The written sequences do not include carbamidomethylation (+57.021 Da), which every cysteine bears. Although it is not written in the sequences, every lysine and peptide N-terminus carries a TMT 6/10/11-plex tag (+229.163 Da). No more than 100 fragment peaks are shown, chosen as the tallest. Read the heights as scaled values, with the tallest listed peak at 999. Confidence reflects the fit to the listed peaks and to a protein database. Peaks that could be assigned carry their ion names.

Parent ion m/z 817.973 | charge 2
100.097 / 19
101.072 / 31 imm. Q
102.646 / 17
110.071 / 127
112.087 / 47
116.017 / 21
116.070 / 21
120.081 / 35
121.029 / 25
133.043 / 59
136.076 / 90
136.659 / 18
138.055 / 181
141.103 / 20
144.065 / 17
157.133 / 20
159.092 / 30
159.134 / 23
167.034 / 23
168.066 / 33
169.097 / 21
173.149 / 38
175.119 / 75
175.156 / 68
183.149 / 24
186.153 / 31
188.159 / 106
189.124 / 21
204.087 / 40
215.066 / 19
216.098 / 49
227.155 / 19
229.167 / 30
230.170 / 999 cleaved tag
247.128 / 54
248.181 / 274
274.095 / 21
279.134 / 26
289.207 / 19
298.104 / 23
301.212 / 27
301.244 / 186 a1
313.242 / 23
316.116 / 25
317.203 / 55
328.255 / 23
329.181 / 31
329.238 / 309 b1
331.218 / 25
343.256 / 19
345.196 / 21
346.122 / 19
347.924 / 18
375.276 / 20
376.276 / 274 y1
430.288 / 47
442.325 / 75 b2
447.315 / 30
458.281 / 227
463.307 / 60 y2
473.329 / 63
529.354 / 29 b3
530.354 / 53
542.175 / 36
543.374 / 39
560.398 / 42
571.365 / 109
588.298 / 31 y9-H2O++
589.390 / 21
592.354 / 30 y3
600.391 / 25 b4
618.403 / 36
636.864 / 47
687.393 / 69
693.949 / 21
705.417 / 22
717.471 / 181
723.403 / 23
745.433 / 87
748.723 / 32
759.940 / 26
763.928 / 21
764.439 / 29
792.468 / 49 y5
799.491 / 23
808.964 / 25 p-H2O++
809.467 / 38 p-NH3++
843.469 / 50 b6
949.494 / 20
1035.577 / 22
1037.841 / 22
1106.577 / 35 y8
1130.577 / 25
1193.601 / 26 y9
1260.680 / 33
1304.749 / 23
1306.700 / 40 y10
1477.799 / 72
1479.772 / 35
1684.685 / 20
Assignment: VLSAQDSLESK, 99%
Formula: C65[13C]8H125N15[15N]2O24
Theoretical neutral mass: 1633.9292 Da
Share of listed intensity explained: 39%
Bonds covered: 8 of 10
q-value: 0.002
Cleavage: one end was not made by the enzyme

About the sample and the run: Material from Canis lupus familiaris was analysed. Lithium-heparin plasma; BCA, reduction (DTT), alkylation (IAA), acetone precipitation, trypsin digestion; TMT sixplex labelling with pooled internal standard at 126; nanoLC C18 50 cm, 120 min gradient; Q Exactive Plus DDA Top8 positive mode, HCD. The sample: material: blood plasma. Cleaved with trypsin. Data acquired on Q Exactive Plus.